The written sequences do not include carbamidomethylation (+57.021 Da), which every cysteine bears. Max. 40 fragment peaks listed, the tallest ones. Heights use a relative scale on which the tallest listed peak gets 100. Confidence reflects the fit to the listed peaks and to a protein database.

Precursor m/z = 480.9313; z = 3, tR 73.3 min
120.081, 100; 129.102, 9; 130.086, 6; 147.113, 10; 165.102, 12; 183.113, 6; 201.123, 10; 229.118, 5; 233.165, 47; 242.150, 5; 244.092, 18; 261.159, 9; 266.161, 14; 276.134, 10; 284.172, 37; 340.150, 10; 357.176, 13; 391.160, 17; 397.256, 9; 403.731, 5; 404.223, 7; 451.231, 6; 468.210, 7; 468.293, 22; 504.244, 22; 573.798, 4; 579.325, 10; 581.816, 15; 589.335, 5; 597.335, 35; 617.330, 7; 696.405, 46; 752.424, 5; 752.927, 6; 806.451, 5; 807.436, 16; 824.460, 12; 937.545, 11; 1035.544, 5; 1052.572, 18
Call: LFQDLQVEALHK
P(correct): 0.99
Mods: none
Error: -3.6 ppm
Backbone bonds with an ion: 10 of 11
Peak labels: Imm-F at 120.081 | a2 at 233.165 | y6 at 696.405 | y2 at 284.172 | y5 at 597.335 | y4 at 468.293 | b4 at 504.244 | internal QD at 244.092 | y9 at 1052.572 | internal FQD at 391.160 | y7-17 at 807.436 | y10-18(2+) at 581.816 | y2-18 at 266.161 | internal QDL at 357.176 | y7 at 824.460 | y8 at 937.545 | y1 at 147.113 | internal FQ at 276.134 | internal DL-28 at 201.123 | y5-18 at 579.325 | b2 at 261.159 | y1-18 at 129.102 | y3 at 397.256 | y7-17(2+) at 404.223 | b5 at 617.330 | internal EALH at 451.231 | y1-17 at 130.086 | a5 at 589.335 | internal LQ at 242.150 | y7-18(2+) at 403.731 | y9-17 at 1035.544 | internal DL at 229.118 | y7-18 at 806.451

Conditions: Digestion of the proteins employed trypsin. Measured on Orbitrap Exploris 480 (HCD).